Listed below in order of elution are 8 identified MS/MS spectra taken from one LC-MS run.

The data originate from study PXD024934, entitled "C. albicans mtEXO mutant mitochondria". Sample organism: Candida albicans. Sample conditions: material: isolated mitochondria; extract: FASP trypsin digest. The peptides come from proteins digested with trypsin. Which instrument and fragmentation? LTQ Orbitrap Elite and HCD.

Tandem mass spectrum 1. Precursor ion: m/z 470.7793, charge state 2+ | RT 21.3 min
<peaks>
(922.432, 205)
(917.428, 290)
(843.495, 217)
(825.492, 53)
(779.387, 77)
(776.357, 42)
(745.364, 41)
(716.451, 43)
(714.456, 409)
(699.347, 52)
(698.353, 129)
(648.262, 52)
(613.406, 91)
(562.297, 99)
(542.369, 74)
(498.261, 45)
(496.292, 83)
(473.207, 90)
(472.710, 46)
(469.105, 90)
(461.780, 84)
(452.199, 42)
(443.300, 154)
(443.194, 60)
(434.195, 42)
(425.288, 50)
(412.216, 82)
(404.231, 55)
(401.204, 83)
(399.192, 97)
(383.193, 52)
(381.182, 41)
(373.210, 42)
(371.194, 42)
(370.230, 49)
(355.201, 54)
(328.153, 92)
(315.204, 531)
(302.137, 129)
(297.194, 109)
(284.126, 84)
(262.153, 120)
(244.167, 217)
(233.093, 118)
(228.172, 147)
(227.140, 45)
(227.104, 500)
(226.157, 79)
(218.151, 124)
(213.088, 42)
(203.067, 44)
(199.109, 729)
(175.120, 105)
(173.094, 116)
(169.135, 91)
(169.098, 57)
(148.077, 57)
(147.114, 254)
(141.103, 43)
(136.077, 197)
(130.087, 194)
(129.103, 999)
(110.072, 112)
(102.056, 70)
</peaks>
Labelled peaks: 147.114: y(1) +K; 218.151: y(2) +A; 315.204: y(3) +P; 443.300: y(4) +K; 542.369: y(5) +V; 613.406: y(6) +A; 714.456: y(7) +T; 843.495: y(8) +E; 227.104: b(2) +PE; 328.153: b(3) +T; 399.192: b(4) +A; 498.261: b(5) +V; 129.103: y(1)-H2O; 130.087: y(1)-NH3; 297.194: y(3)-H2O; 425.288: y(4)-H2O; 825.492: y(8)-H2O; 381.182: b(4)-H2O; 199.109: a(2); 371.194: a(4); 141.103: internal PA-CO; 169.098: internal PA; 173.094: internal TA; 226.157: internal KP; 228.172: internal VK; 284.126: internal ETA-H2O; 302.137: internal ETA; 401.204: internal ETAV; 102.056: Imm-E
Candidates, best first:
1) PETAVKPAK (confident)
Modifications: none
Intensity explained: 65%
Order not shown by the fragments: none

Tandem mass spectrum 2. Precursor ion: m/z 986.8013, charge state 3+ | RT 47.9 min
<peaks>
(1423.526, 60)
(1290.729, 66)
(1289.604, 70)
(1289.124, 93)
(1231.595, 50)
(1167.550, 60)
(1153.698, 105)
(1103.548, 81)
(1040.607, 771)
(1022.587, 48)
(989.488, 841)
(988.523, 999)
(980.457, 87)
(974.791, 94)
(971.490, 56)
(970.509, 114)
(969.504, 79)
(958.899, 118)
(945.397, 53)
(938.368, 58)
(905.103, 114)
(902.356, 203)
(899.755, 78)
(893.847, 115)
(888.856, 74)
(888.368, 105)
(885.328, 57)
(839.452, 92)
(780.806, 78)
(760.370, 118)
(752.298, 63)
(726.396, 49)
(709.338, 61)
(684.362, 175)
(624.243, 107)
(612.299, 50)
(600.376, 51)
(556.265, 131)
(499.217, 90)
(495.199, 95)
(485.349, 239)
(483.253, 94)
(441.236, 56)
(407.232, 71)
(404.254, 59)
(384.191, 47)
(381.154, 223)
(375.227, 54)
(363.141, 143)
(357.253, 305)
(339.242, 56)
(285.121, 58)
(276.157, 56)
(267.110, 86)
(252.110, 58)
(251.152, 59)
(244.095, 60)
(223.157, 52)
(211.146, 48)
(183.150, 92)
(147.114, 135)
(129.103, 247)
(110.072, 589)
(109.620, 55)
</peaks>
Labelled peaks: 147.114: y(1) +K; 357.253: y(3) +PL; 485.349: y(4) +K; 600.376: y(5) +D; 1040.607: y(9); 1153.698: y(10) +I; 1231.595: y(21)++; 905.103: y(23)+++ +HN; 244.095: b(2) +NE; 381.154: b(3) +H; 495.199: b(4) +N; 624.243: b(5) +E; 752.298: b(6) +Q; 938.368: b(8) +GE; 902.356: b(15)++; 958.899: b(16)++ +I; 129.103: y(1)-H2O; 339.242: y(3)-H2O; 363.141: b(3)-H2O; 893.847: b(15)-NH3++; 980.457: parent-NH3+++; 183.150: internal IP-CO; 211.146: internal IP; 223.157: internal HI-CO; 251.152: internal HI; 252.110: internal HN; 267.110: internal EH; 441.236: internal PTLE; 556.265: internal PTLED; 684.362: internal PTLEDK; 110.072: Imm-H
Candidates, best first:
1) NEHNEQGEQNENNEHIPTLEDKPLK selected as M+2 (confident)
Modifications: none
Intensity explained: 54%
Order not shown by the fragments: N1-E2, G7-E8, Q9-H15, P17-E20, P23-L24

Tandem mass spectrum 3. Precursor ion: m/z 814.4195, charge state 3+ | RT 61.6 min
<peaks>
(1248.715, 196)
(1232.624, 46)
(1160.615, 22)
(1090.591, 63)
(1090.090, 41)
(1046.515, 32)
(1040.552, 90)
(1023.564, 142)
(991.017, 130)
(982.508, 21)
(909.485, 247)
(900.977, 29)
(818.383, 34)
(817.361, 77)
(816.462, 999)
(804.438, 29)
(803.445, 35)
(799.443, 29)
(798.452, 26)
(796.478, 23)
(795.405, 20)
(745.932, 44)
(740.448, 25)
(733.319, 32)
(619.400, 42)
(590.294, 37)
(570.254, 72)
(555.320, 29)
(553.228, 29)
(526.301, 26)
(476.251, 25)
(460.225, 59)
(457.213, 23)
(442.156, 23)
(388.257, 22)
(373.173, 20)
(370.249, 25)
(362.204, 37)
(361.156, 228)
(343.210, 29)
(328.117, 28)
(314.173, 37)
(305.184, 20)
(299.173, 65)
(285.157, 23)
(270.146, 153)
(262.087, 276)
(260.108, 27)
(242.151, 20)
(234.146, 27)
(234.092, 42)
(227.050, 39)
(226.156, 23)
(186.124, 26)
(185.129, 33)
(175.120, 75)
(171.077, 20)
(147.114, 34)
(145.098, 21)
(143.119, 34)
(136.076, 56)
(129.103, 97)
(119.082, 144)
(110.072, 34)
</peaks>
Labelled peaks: 175.120: y(1) +R; 343.210: y(3) +PA; 740.448: y(7); 1023.564: y(10) +PGE; 1248.715: y(12) +PK; 745.932: y(14)++ +NK; 803.445: y(15)++ +D; 909.485: y(17)++ +PD; 991.017: y(18)++ +Y; 1040.552: y(19)++ +V; 1090.090: y(20)++ +V; 262.087: b(2) +TC(cam); 361.156: b(3) +V; 460.225: b(4) +V; 900.977: y(17)-NH3++; 982.508: y(18)-NH3++; 817.361: b(7)-H2O; 234.092: a(2); 226.156: internal KP; 260.108: internal C(cam)V; 285.157: internal GLN; 328.117: internal PDD; 442.156: internal PDDN; 570.254: internal PDDNK; 136.076: Imm-Y; 1090.591: y(20)++ 13C
Candidates, best first:
1) TC(cam)VVYPDDNKPKPGEGLNLPAR selected as M+1 (confident)
Modifications: carbamidomethylation on C2
Intensity explained: 47%
Order not shown by the fragments: T1-C2, P6-D7, N9-K10, P11-K12, P13-E15, G16-L19, P20-A21

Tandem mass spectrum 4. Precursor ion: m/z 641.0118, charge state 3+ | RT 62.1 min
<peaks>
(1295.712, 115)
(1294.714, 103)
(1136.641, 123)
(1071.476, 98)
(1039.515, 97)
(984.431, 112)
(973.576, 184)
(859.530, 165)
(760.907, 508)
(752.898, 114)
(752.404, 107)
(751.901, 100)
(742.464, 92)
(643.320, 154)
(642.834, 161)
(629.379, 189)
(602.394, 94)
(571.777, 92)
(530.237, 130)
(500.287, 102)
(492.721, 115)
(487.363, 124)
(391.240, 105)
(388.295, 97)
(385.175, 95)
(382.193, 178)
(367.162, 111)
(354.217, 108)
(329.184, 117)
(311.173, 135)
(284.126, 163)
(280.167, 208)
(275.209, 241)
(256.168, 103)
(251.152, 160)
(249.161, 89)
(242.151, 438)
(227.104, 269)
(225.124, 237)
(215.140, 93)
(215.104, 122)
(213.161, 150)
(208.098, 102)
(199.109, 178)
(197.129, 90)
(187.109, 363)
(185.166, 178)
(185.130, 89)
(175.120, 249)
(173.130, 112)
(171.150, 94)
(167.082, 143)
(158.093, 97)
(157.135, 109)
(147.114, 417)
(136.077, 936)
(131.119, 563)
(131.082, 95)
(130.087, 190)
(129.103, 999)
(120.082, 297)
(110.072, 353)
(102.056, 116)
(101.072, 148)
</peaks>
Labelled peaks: 147.114: y(1) +K; 275.209: y(2) +K; 388.295: y(3) +I; 487.363: y(4) +V; 602.394: y(5) +D; 859.530: y(8) +GSL; 973.576: y(9) +N; 1136.641: y(10) +Y; 1294.714: y(12) +GT; 760.907: y(14)++ +PE; 242.151: b(2) +LQ; 329.184: b(3) +S; 129.103: y(1)-H2O; 130.087: y(1)-NH3; 751.901: y(14)-H2O++; 225.124: b(2)-NH3; 311.173: b(3)-H2O; 284.126: internal PEG; 385.175: internal SAPE; 101.072: Imm-Q; 102.056: Imm-E; 136.077: Imm-Y; 752.404: y(14)-H2O++ 13C; 1295.712: y(12) 13C
Candidates, best first:
1) LQSAPEGTYNGSLDVIKK selected as M+1 (confident)
Modifications: none
Intensity explained: 49%
Order not shown by the fragments: L1-Q2, P5-E6, G7-T8, G11-L13

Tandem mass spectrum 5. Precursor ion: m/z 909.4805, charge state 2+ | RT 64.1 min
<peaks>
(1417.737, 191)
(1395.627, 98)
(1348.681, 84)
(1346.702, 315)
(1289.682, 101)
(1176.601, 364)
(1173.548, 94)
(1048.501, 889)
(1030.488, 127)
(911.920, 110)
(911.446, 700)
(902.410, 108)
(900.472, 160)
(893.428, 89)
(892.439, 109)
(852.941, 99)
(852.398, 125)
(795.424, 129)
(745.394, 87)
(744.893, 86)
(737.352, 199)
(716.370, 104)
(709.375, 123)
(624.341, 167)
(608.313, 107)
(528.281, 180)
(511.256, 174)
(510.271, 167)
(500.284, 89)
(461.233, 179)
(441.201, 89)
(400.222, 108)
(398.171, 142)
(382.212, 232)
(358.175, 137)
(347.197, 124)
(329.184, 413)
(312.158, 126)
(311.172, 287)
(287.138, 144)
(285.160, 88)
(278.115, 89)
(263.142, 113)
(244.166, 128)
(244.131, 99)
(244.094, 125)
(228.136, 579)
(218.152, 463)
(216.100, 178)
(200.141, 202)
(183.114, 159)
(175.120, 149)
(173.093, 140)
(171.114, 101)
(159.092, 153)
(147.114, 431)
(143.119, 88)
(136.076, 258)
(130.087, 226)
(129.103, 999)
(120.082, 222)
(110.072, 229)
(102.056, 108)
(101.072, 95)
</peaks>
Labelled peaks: 147.114: y(1) +K; 218.152: y(2) +A; 347.197: y(3) +E; 608.313: y(5) +FN; 737.352: y(6) +E; 1048.501: y(9) +PVD; 1176.601: y(10) +K; 1289.682: y(11) +I; 1346.702: y(12) +G; 1417.737: y(13) +A; 709.375: y(13)++; 744.893: y(14)++ +A; 795.424: y(15)++ +T; 228.136: b(2) +LN; 329.184: b(3) +T; 400.222: b(4) +A; 528.281: b(6) +AG; 129.103: y(1)-H2O; 130.087: y(1)-NH3; 1030.488: y(9)-H2O; 311.172: b(3)-H2O; 312.158: b(3)-NH3; 382.212: b(4)-H2O; 510.271: b(6)-H2O; 511.256: b(6)-NH3; 624.341: b(7)-NH3; 200.141: a(2); 500.284: a(6); 900.472: parent-NH3++; 143.119: internal GI-CO; 171.114: internal GI; 173.093: internal TA; 216.100: internal NT; 244.094: internal NE; 244.131: internal TAA; 287.138: internal NTA; 358.175: internal NTAA; 441.201: internal PVDE; 102.056: Imm-E; 120.082: Imm-F; 745.394: y(14)++ 13C
Candidates, best first:
1) LNTAAGIKPVDEFNEAK selected as M+1 (confident)
Modifications: none
Intensity explained: 73%
Order not shown by the fragments: L1-N2, P9-D11, F13-N14

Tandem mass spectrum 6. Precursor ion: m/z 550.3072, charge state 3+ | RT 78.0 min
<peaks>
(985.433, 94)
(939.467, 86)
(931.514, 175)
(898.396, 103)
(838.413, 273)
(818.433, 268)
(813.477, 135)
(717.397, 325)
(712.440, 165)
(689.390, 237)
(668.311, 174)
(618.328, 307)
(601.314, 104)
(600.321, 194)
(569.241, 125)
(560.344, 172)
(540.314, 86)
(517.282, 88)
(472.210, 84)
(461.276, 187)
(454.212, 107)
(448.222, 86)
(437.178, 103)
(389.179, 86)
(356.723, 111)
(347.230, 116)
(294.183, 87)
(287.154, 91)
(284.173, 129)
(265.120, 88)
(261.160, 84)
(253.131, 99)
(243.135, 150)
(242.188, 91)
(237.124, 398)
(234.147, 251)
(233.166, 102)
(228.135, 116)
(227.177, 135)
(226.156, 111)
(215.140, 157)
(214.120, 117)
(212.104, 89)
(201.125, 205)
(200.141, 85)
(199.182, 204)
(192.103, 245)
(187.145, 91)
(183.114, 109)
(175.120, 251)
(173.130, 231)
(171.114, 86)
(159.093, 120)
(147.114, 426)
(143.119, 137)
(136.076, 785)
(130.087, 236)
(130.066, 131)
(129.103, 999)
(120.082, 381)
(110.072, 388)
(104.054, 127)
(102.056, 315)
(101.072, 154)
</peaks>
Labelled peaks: 147.114: y(1) +K; 234.147: y(2) +S; 347.230: y(3) +L; 461.276: y(4) +N; 560.344: y(5) +V; 689.390: y(6) +E; 818.433: y(7) +E; 931.514: y(8) +L; 226.156: b(2) +KP; 517.282: b(4) +YQ; 618.328: b(5) +T; 717.397: b(6) +V; 129.103: y(1)-H2O; 130.087: y(1)-NH3; 600.321: b(5)-H2O; 472.210: internal EEVN; 101.072: Imm-Q; 102.056: Imm-E; 136.076: Imm-Y
Candidates, best first:
1) KPYQTVLEEVNLSK selected as M+1 (confident)
Modifications: none
Intensity explained: 45%
Order not shown by the fragments: K1-P2, Y3-Q4

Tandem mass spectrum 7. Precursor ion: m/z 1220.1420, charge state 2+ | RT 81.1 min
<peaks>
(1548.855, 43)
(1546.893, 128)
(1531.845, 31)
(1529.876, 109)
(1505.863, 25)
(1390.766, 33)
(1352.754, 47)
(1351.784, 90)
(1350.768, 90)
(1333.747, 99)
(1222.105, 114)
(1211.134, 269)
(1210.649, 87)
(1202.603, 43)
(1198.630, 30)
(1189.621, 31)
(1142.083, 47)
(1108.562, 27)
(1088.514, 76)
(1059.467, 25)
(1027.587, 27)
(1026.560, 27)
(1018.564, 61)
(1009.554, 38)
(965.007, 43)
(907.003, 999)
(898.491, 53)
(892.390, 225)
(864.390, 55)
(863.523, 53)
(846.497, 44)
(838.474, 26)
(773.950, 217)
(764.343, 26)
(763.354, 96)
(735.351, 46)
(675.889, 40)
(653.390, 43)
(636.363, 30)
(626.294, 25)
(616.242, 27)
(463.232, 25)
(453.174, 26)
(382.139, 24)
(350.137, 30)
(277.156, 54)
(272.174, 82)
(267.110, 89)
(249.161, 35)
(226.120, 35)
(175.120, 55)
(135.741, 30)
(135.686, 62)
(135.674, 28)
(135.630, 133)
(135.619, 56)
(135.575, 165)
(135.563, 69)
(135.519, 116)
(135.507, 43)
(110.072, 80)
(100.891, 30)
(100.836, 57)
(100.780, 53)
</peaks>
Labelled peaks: 175.120: y(1) +R; 272.174: y(2) +P; 653.390: y(5) +PQR; 863.523: y(7) +PL; 1350.768: y(11); 675.889: y(11)++; 1546.893: y(13) +PV; 773.950: y(13)++; 838.474: y(14)++ +E; 907.003: y(15)++ +H; 277.156: b(2) +YL; 626.294: b(5) +YAD; 763.354: b(6) +H; 892.390: b(7) +E; 1088.514: b(9) +PV; 636.363: y(5)-NH3; 846.497: y(7)-NH3; 1009.554: y(8)-NH3; 1333.747: y(11)-NH3; 1529.876: y(13)-NH3; 898.491: y(15)-NH3++; 249.161: a(2); 735.351: a(6); 864.390: a(7); 1210.649: parent-H2O++; 1211.134: parent-NH3++; 226.120: internal PQ; 267.110: internal HE; 350.137: internal YAD; 382.139: internal DHE; 453.174: internal ADHE; 463.232: internal HEPV; 110.072: Imm-H
Candidates, best first:
1) YLYADHEPVPQVYPLPQRPR selected as M+1 (fairly confident)
Modifications: none
Intensity explained: 67%
Order not shown by the fragments: Y1-L2, Y3-D5, P8-V9, P10-Y13, P14-L15, P16-R18

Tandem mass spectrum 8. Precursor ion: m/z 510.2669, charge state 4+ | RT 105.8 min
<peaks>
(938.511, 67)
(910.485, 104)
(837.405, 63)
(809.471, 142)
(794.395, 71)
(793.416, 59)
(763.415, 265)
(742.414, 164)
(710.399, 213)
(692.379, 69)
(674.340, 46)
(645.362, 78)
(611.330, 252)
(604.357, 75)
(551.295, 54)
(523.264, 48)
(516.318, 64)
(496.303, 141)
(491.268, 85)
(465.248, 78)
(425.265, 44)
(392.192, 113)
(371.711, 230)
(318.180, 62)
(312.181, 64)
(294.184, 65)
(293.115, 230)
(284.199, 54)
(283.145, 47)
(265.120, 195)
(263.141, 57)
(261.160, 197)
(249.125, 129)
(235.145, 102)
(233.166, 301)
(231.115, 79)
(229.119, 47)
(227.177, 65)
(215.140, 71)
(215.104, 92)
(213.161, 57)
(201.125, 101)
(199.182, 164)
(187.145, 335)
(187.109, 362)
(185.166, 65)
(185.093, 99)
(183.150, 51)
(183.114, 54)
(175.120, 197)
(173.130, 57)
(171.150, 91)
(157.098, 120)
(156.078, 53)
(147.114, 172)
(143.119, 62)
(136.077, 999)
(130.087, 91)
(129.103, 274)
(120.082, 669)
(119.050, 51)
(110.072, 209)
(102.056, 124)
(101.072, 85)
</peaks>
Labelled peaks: 175.120: y(1) +R; 312.181: y(2) +H; 425.265: y(3) +L; 496.303: y(4) +A; 611.330: y(5) +D; 710.399: y(6) +V; 809.471: y(7) +V; 938.511: y(8) +E; 551.295: y(9)++ +Y; 674.340: b(6); 837.405: b(7) +Y; 102.056: Imm-E; 110.072: Imm-H; 136.077: Imm-Y
Candidates, best first:
1) IKESESYVYEVVDALHR selected as M+1 (confident)
Modifications: none
Intensity explained: 29%
Order not shown by the fragments: I1-S6